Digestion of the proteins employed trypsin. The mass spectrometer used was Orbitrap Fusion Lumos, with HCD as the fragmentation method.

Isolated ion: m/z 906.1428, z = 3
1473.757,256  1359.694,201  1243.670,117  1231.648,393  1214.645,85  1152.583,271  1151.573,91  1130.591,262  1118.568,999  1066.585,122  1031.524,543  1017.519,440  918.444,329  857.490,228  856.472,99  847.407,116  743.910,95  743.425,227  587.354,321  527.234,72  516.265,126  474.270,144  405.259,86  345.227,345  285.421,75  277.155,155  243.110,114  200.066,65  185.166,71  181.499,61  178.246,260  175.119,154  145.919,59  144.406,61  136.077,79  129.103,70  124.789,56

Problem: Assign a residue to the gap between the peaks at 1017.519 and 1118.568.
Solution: The spacing of 101.049 matches threonine (T), whose residue mass is 101.048.

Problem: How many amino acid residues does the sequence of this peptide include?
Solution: 25 residues long.

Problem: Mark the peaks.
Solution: 175.119 [y1], 345.227 [y3], 474.270 [y4], 587.354 [y5], 857.490 [y8], 1017.519 [y9], 1118.568 [y10], 1231.648 [y11], 1359.694 [y12], 1473.757 [y13], 847.407 [b8], 918.444 [b9], 1031.524 [b10], 516.265 [b10++], 1130.591 [b11], 1243.670 [b12], 243.110 [internal-NQ]

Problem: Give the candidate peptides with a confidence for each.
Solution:
  KQSGM[Oxidation]IDAALVLNQLTC[Carbamidomethyl]NGVLEGIR, probability 0.99

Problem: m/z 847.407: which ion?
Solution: That's b8 at m/z 847.407, in other words the first 8 residues (KQSGMIDA), charge 1+.

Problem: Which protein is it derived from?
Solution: Myosin-1 (myo-1, P02567), residues 684 to 708; number of other genes with the same peptide: 1.

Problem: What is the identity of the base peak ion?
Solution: m/z 1118.568 is identified as y10, representing the last 10 residues (TCNGVLEGIR), charge 1+.

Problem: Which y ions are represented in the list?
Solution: y1, y3, y4, y5, y8, y9, y10, y11, y12 and y13.